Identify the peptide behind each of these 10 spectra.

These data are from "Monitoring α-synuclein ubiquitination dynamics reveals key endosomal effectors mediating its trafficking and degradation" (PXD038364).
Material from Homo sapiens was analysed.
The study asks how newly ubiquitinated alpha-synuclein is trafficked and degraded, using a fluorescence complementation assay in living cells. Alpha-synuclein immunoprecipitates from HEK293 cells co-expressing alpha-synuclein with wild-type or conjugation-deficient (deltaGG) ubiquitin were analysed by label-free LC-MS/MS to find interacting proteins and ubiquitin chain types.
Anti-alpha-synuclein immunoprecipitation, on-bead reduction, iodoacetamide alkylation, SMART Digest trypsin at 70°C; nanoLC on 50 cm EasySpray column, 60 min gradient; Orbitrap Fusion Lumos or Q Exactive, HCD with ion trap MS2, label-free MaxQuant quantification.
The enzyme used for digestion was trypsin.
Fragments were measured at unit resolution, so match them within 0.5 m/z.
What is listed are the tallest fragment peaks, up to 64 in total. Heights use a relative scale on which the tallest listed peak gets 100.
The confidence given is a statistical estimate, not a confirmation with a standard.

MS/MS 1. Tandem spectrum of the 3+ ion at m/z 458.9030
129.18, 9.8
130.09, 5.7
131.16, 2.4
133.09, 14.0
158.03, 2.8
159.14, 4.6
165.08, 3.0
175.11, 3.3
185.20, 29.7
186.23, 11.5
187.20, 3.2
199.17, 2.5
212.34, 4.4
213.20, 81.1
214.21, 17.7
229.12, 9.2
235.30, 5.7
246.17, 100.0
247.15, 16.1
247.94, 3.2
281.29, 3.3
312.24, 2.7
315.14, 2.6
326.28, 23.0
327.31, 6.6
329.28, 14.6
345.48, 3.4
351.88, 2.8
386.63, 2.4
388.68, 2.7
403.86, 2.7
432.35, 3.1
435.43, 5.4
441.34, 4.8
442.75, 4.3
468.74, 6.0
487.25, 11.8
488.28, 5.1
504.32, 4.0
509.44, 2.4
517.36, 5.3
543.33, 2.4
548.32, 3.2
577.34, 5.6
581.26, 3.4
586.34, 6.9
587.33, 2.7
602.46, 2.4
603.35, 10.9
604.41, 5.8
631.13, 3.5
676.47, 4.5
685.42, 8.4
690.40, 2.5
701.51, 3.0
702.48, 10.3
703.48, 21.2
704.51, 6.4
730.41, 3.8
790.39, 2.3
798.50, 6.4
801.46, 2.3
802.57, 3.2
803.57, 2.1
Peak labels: 175.11 (y1 +R); 329.28 (y3 +PG); 487.25 (y5 +GT); 586.34 (y6 +V); 685.42 (y7 +V); 798.50 (y8 +I); 577.34 (b4); 690.40 (b5 +I); 315.14 (a2); 488.28 (y5+i); 587.33 (y6+i)
ID: NC[+125.0477]PHIVVGTPGR - 0.90
Protein match: Spliceosome RNA helicase DDX39B (DDX39B, Q13838)

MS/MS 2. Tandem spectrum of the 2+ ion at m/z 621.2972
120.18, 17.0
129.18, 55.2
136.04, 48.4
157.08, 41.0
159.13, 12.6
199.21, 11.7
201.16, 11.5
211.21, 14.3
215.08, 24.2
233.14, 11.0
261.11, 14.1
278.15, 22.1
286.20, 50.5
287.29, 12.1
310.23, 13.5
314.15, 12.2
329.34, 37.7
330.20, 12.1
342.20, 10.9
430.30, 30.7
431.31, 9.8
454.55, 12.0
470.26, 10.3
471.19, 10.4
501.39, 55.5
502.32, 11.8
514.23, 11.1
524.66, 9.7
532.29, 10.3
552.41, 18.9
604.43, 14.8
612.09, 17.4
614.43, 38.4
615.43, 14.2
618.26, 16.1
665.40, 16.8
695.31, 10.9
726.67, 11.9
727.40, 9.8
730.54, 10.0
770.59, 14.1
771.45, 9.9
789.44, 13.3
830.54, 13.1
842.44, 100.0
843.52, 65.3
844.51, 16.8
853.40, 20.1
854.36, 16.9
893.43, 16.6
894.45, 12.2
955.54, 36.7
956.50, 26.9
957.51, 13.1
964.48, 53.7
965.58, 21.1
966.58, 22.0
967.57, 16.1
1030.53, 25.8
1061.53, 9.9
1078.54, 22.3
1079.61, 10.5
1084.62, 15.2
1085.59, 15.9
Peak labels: 310.23 (y2 +YK); 552.41 (y4 +LE); 665.40 (y5 +I); 893.43 (y6 +C[+125.0477]); 964.48 (y7 +A); 1078.54 (y8 +N); 278.15 (b2 +YN); 129.18 (y1-18); 1061.53 (y8-17); 261.11 (b2-17); 894.45 (y6+i); 965.58 (y7+i); 1079.61 (y8+i)
ID: YNAC[+125.0477]ILEYK - 0.90
Protein match: DNA damage-binding protein 1 (DDB1, Q16531)

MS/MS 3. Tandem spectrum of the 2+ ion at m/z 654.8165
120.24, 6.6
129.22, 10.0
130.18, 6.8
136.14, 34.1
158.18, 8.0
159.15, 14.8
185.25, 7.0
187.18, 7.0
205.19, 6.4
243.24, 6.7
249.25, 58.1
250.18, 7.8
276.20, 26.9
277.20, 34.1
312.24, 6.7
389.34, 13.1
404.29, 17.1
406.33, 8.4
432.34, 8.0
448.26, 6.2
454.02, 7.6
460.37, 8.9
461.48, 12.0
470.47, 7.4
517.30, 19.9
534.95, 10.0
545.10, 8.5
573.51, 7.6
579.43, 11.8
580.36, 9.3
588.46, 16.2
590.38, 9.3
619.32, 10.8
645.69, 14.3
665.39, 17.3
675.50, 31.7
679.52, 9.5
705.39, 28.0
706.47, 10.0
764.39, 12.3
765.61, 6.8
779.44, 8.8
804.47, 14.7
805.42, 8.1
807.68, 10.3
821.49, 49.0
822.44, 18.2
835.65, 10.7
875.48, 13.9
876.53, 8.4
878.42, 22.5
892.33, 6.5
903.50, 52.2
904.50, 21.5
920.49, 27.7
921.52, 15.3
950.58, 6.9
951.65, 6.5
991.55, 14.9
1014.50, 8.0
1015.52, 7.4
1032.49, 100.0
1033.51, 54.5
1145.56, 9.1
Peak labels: 404.29 (y3 +TQR); 517.30 (y4 +L); 588.46 (y5 +A); 675.50 (y6 +S); 903.50 (y7 +C[+125.0477]); 1032.49 (y8 +E); 1145.56 (y9 +L); 573.51 (y9(2+)); 277.20 (b2 +YL); 406.33 (b3 +E); 158.18 (y1-17); 1014.50 (y8-18); 249.25 (a2); 764.39 (a6); 645.69 (p-18(2+)); 904.50 (y7+i); 1033.51 (y8+i)
ID: YLEC[+125.0477]SALTQR - 0.90

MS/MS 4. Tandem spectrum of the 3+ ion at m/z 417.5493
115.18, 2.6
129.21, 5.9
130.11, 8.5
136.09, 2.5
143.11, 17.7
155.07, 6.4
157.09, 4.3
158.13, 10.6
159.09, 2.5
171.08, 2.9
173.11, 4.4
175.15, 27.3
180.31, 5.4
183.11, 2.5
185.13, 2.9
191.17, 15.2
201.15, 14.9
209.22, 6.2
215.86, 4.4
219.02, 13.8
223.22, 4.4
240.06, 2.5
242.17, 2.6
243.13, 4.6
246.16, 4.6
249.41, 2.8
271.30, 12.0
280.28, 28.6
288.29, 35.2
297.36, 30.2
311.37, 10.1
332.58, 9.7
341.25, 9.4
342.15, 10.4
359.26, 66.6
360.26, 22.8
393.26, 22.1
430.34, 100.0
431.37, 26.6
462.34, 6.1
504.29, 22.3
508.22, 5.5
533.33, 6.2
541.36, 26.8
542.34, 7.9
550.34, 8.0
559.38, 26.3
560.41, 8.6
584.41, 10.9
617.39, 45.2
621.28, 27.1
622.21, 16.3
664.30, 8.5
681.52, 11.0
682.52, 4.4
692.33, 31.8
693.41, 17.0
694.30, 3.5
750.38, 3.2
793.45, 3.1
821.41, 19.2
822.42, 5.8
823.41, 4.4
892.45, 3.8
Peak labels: 175.15 (y1 +R); 288.29 (y2 +L); 359.26 (y3 +A); 180.31 (y3(2+)); 430.34 (y4 +A); 215.86 (y4(2+)); 559.38 (y5 +E); 143.11 (b2 +AA); 393.26 (b4 +HL); 621.28 (b5 +C[+125.0477]); 311.37 (b5(2+)); 692.33 (b6 +A); 821.41 (b7 +E); 892.45 (b8 +A); 157.09 (y1-18); 158.13 (y1-17); 341.25 (y3-18); 342.15 (y3-17); 541.36 (y5-18); 115.18 (a2); 271.30 (y5-18(2+) or y2-17); 280.28 (y5(2+) or b3); 360.26 (y3+i); 431.37 (y4+i); 560.41 (y5+i); 693.41 (b6+i); 822.42 (b7+i)
ID: AAHLC[+125.0477]AEAALR - 0.90
Protein match: Proliferation-associated protein 2G4 (PA2G4, Q9UQ80)

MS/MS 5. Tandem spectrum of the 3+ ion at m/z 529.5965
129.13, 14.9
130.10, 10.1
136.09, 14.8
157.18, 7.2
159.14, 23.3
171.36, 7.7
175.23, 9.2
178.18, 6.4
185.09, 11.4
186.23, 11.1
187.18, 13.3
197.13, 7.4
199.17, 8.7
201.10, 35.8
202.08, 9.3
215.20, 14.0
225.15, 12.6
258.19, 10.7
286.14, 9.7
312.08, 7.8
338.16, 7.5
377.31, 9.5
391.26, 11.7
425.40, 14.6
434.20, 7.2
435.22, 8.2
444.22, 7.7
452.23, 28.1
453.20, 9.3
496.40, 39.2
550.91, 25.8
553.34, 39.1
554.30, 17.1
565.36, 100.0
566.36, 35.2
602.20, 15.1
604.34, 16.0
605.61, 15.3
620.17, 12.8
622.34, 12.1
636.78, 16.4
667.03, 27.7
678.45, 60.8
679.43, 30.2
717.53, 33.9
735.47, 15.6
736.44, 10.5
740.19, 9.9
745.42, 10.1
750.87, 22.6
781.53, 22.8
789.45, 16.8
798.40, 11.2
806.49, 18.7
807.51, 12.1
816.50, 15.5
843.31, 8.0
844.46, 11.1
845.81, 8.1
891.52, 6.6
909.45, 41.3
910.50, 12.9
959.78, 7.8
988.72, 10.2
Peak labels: 175.23 (y1 +R); 338.16 (y2 +Y); 452.23 (y3 +N); 565.36 (y4 +I); 678.45 (y5 +I); 806.49 (y6 +Q); 225.15 (b2 +HS); 312.08 (b3 +S); 425.40 (b4 +L); 496.40 (b5 +A); 553.34 (b6 +G); 391.26 (b7(2+) +C[+125.0477]); 909.45 (b8 +Q); 157.18 (y1-18); 434.20 (y3-18); 435.22 (y3-17); 789.45 (y6-17); 891.52 (b8-18); 197.13 (a2); 136.09 (immonium Y); 453.20 (y3+i); 554.30 (b6+i); 566.36 (y4+i); 679.43 (y5+i); 807.51 (y6+i); 910.50 (b8+i)
ID: HSSLAGC[+125.0477]QIINYR - 0.90
Protein match: Clathrin heavy chain 1 (CLTC, Q00610)

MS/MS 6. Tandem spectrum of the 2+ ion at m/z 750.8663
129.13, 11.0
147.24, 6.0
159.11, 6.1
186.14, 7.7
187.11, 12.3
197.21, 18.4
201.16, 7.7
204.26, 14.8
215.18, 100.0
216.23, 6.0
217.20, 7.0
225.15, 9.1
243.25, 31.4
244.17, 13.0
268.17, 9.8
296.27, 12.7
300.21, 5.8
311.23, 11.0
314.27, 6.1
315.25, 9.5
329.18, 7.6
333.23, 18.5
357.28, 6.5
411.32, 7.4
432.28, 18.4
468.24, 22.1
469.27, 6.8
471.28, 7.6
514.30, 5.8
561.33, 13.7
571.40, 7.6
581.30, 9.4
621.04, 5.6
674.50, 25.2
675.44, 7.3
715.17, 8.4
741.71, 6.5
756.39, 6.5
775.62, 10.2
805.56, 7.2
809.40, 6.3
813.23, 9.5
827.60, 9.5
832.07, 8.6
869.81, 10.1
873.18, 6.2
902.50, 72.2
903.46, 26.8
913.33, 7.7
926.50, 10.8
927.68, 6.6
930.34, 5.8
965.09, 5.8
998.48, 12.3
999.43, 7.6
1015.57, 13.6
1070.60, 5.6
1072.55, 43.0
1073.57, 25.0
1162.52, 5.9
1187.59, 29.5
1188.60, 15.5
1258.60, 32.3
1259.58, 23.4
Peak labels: 147.24 (y1 +K); 204.26 (y2 +G); 333.23 (y3 +E); 432.28 (y4 +V); 561.33 (y5 +E); 674.50 (y6 +L); 902.50 (y7 +C[+125.0477]); 1015.57 (y8 +L); 1072.55 (y9 +G); 1187.59 (y10 +D); 1258.60 (y11 +A); 243.25 (b2 +EI); 314.27 (b3 +A); 129.13 (y1-18); 186.14 (y2-18); 187.11 (y2-17); 315.25 (y3-18); 998.48 (y8-17); 225.15 (b2-18); 296.27 (b3-18); 411.32 (b4-18); 468.24 (b5-18); 581.30 (b6-18); 809.40 (b7-18); 215.18 (a2); 571.40 (a6); 675.44 (y6+i); 903.46 (y7+i); 999.43 (y8-17+i); 1073.57 (y9+i); 1188.60 (y10+i); 1259.58 (y11+i)
ID: EIADGLC[+125.0477]LEVEGK - 0.90
Protein match: Translationally-controlled tumor protein (TPT1, P13693)

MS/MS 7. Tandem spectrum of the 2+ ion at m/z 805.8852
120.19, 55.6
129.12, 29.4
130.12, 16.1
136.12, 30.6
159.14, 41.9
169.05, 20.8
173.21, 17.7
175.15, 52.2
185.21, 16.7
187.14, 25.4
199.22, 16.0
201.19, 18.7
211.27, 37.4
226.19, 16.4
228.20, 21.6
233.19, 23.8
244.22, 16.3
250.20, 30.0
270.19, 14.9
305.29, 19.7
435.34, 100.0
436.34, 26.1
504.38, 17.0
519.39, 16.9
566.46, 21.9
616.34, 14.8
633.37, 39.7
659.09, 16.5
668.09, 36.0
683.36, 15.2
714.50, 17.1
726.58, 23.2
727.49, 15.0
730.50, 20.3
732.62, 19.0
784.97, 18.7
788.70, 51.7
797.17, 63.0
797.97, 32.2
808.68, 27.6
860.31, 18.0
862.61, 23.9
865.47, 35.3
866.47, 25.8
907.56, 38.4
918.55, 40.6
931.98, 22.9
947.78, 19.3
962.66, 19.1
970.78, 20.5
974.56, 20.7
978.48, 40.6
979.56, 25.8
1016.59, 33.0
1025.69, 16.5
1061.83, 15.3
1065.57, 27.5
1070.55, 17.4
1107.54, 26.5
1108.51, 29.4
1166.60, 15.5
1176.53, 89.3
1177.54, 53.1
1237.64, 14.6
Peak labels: 175.15 (y1 +R); 435.34 (y3 +LF); 865.47 (y6 +C[+125.0477]SD); 978.48 (y7 +L); 1107.54 (y8 +E); 228.20 (b2 +AR); 504.38 (b4 +FE); 633.37 (b5 +E); 974.56 (b7 +LC[+125.0477]); 1176.53 (b9 +SD); 616.34 (b5-17); 797.17 (p-18(2+)); 120.19 (immonium F); 436.34 (y3+i); 979.56 (y7+i); 1177.54 (b9+i)
ID: ARFEELC[+125.0477]SDLFR - 0.90

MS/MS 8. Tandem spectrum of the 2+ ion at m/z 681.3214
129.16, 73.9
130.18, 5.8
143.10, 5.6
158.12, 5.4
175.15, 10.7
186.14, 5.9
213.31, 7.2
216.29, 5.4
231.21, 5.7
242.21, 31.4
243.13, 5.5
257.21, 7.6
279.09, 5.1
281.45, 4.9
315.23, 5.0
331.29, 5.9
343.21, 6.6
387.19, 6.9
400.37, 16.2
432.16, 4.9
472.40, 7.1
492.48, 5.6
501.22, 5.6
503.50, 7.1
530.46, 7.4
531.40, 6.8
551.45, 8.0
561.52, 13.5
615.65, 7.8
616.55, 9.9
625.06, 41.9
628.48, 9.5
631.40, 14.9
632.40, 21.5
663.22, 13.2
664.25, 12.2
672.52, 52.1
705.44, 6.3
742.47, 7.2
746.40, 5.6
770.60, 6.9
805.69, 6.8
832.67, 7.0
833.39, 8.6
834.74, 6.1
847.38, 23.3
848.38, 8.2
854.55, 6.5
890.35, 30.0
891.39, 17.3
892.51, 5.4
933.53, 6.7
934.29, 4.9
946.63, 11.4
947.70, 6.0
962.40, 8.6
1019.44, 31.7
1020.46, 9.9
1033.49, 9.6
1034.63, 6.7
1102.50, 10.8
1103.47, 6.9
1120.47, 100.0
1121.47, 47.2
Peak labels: 175.15 (y1 +R); 631.40 (y4 +LC[+125.0477]D); 746.40 (y5 +D); 833.39 (y6 +S); 890.35 (y7 +G); 1019.44 (y8 +E); 1120.47 (y9 +T); 625.06 (y10(2+) +K); 242.21 (b2 +LK); 343.21 (b3 +T); 472.40 (b4 +E); 158.12 (y1-17); 1102.50 (y9-18); 315.23 (a3); 672.52 (p-18(2+)); 891.39 (y7+i); 1020.46 (y8+i); 1121.47 (y9+i)
ID: LKTEGSDLC[+125.0477]DR - 0.90
Protein match: Dolichyl-diphosphooligosaccharide--protein glycosyltransferase subunit 1 (RPN1, P04843)

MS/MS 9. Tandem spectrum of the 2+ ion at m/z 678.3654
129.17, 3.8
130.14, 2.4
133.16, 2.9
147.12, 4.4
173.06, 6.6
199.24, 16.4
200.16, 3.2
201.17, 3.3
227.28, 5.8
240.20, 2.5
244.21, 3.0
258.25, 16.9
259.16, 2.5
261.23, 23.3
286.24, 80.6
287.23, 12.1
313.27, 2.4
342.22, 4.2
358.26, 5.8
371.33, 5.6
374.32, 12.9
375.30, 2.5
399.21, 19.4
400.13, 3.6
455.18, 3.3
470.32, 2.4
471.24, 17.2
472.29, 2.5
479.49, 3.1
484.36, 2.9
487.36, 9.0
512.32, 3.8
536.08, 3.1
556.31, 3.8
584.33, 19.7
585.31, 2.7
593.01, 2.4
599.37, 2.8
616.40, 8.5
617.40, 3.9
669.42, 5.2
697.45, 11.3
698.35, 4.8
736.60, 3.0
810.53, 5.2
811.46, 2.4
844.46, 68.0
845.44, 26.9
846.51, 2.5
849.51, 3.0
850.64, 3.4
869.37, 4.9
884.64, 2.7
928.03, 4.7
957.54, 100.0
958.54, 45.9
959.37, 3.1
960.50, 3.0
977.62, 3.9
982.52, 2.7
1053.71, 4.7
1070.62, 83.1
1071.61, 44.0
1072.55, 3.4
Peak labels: 147.12 (y1 +K); 261.23 (y2 +N); 374.32 (y3 +I); 487.36 (y4 +L); 616.40 (y5 +E); 844.46 (y6 +C[+125.0477]); 957.54 (y7 +L); 1070.62 (y8 +I); 173.06 (b2 +DG); 286.24 (b3 +I); 399.21 (b4 +I); 512.32 (b5 +L); 869.37 (b7 +C[+125.0477]E); 982.52 (b8 +L); 129.17 (y1-18); 244.21 (y2-17); 599.37 (y5-17); 258.25 (a3); 371.33 (a4); 484.36 (a5); 669.42 (p-18(2+)); 375.30 (y3+i); 400.13 (b4+i); 617.40 (y5+i); 845.44 (y6+i); 958.54 (y7+i); 1071.61 (y8+i)
ID: DGIILC[+125.0477]ELINK - 0.90
Protein match: Calponin-3 (CNN3, Q15417)

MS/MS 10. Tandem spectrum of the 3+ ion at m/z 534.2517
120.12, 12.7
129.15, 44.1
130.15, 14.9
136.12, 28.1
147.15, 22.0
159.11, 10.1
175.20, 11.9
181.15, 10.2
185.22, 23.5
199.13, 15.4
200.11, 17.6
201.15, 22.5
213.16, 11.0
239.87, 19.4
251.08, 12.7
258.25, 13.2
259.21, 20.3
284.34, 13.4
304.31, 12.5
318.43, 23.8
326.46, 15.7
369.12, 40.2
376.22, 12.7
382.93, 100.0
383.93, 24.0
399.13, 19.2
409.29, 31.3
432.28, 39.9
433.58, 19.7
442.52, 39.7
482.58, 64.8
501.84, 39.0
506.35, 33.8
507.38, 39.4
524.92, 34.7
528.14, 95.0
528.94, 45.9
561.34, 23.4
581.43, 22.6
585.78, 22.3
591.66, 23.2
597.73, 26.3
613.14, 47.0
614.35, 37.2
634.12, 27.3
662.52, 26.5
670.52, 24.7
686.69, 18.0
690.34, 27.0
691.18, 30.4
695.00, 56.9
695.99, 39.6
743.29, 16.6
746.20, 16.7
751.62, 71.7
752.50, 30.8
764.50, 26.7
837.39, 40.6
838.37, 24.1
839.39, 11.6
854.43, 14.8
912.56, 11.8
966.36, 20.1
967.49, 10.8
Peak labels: 147.15 (y1 +K); 432.28 (y3 +GC[+125.0477]); 561.34 (y4 +E); 690.34 (y5 +E); 837.39 (y6 +F); 966.36 (y7 +E); 695.00 (y10(2+) +RHE); 751.62 (y11(2+) +L); 213.16 (b2 +VL); 506.35 (b4 +RH); 318.43 (b5(2+) +E); 764.50 (b6 +E); 382.93 (b6(2+)); 129.15 (y1-18); 185.22 (a2 or b3(2+)); 120.12 (immonium F); 838.37 (y6+i); 967.49 (y7+i)
ID: VLRHEEFEEGC[+125.0477]K - 0.90